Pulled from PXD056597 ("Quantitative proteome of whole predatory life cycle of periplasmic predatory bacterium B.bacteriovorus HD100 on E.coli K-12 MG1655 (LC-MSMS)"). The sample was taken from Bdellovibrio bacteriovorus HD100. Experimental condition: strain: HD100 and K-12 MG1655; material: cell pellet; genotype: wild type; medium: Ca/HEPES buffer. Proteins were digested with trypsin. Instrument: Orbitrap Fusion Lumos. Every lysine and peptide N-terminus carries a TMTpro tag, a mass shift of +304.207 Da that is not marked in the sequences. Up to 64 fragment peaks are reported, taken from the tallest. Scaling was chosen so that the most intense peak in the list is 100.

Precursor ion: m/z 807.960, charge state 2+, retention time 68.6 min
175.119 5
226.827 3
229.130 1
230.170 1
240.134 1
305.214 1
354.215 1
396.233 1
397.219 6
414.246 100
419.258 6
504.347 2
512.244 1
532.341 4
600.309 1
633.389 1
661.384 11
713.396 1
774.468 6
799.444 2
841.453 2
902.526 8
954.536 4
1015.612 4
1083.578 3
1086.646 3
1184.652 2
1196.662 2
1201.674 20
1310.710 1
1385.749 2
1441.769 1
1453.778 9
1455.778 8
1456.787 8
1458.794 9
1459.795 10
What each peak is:
175.119,y1+
414.246,y4+
600.309,y6+
713.396,y7+
841.453,y8+
954.536,y9+
1083.578,y10+
1196.662,y11+
419.258,b1+
532.341,b2+
661.384,b3+
774.468,b4+
902.526,b5+
1015.612,b6+
1086.646,b7+
1201.674,b8+
229.130,y2-NH3+
396.233,y4-H2O+
397.219,y4-NH3+
512.244,y5-NH3+
1184.652,b8-NH3+
504.347,a2+
633.389,a3+
799.444,precursor-NH3++
240.134,internal PAA
305.214,intact tag
Likeliest peptide: NLELQLADPAAR (almost certain, 99%)
Modifications: only the fixed ones | Calculated mass: 1613.9062 Da | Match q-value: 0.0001 | Taxon: Bdellovibrio bacteriovorus